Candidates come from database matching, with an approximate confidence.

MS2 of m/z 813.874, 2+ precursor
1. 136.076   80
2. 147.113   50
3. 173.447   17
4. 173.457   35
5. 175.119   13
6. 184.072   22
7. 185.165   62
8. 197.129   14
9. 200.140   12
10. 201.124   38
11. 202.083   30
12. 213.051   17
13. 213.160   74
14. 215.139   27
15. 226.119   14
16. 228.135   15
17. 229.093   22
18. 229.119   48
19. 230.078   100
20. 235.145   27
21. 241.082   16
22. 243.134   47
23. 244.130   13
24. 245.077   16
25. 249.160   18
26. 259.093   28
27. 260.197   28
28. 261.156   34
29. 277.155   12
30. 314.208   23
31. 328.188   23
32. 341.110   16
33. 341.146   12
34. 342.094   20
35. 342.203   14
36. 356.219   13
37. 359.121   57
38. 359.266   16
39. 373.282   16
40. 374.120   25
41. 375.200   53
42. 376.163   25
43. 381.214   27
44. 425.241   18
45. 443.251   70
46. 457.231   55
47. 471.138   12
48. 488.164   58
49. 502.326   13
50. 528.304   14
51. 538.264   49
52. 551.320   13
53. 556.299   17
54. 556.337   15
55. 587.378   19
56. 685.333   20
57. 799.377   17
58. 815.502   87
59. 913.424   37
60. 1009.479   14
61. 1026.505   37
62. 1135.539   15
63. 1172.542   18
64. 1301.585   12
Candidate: NDEEILNNFYNNK
Reliability: almost certain
Chemical formula: C70H103N19O26
Monoisotopic mass: 1625.7322 Da
Explained intensity: 41%
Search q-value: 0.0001
Source protein: Uncharacterized protein (HMPREF0397_1129, D5RD44)
Residues: 204-216
Taxon: Fusobacterium nucleatum
Observed mass: 1625.733 Da
Residues whose order the peaks leave open: N1-D2
Interpreted peaks: 230.08 b2; 136.08 Y immonium; 488.16 b4; 359.12 b3; 375.20 y3; 147.11 y1; 538.26 y4; 1026.51 y8; 913.42 y7; 261.16 y2; 202.08 a2; 374.12 internal-DEE; 376.16 internal-NNF; 685.33 y5; 342.09 b3-NH3; 799.38 y6; 213.05 b2-NH3; 341.11 b3-H2O; 1009.48 y8-NH3; 356.22 internal-EIL; 244.13 y2-NH3; 471.14 b4-NH3

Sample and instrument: Species: Fusobacterium nucleatum subsp. nucleatum ATCC 23726. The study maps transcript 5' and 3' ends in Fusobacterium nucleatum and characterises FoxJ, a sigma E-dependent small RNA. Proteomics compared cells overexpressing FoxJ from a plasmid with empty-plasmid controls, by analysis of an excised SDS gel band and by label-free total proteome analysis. Experimental condition: strain: ATCC 23726; material: cells; genome: NZ_CP028109.1. The sample was digested using trypsin. How were the spectra acquired? On Orbitrap Fusion, using HCD.